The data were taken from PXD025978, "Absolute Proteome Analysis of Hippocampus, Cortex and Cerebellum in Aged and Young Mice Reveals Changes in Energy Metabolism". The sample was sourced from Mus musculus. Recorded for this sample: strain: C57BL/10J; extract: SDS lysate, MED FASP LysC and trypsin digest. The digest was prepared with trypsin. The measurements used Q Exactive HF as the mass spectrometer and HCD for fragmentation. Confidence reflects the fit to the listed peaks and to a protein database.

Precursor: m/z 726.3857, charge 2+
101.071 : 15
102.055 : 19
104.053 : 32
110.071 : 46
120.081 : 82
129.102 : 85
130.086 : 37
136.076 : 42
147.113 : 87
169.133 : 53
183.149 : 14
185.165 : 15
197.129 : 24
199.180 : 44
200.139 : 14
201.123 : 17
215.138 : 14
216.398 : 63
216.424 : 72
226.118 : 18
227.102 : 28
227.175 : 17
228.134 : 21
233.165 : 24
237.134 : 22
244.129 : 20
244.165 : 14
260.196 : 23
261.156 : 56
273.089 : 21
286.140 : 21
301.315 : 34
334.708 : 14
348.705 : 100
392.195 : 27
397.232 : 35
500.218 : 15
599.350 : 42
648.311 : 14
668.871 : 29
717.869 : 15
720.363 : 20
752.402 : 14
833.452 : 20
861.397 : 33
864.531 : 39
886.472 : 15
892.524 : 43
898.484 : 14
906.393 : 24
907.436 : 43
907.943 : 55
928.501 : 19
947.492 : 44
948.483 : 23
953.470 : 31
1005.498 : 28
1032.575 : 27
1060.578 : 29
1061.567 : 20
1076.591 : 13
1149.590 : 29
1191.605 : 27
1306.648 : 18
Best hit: DSRFLTLNIMNK, 0.99
Modifications: none; Molecular formula: C63H106N18O19S; Protein match: Prolyl endopeptidase-like (Prepl, Q8C167); Residues: 259-270; Order not fixed by the main ion series: S2-T6
Fragment matches:
147.113,y1
261.156,y2
392.195,y3
668.871,y11(2+)
720.363,b6
833.452,b7
947.492,b8
1060.578,b9
1191.605,b10
129.102,y1-H2O
130.086,y1-NH3
244.129,y2-NH3
1076.591,y9-NH3
1032.575,a9
717.869,parent-NH3(2+)
104.053,imm. M
120.081,imm. F